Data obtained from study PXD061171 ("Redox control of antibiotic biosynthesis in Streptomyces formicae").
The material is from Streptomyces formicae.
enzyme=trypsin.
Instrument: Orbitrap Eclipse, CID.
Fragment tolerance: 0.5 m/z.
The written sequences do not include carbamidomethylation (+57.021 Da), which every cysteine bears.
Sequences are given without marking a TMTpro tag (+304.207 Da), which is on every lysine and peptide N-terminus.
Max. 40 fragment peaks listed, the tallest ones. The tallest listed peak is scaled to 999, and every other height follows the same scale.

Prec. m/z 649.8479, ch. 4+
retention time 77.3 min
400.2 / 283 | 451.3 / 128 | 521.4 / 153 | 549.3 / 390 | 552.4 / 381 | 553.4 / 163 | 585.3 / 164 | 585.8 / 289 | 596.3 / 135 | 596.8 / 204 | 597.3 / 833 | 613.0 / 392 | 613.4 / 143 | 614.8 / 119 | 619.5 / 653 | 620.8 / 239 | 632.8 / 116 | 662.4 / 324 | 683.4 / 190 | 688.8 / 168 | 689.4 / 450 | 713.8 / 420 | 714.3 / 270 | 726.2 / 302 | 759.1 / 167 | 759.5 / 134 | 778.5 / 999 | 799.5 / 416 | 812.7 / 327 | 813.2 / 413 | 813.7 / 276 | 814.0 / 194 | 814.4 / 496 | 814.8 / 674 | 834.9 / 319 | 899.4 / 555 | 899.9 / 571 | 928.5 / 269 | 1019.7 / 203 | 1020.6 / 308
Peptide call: DKGMEAGEELEHLQVFR, probability 99%
PTMs: only the fixed ones
Calculated mass: 2595.3612 Da
Intensity explained: 37%
Bonds covered: 9 of 16
Protein: Thiamine-phosphate synthase (thiE, A0A291Q6I7)
Organism: Streptomyces formicae
Precursor neutral mass: 2595.362 Da
Interpreted peaks:
b9++	778.5
b11++	899.9
b8++	713.8
y6	799.5
y4	549.3
y5	662.4
b10++	834.9
b14+++	726.2
y6++	400.2
y7	928.5
b6++	620.8
b5++	585.3
y8++	521.4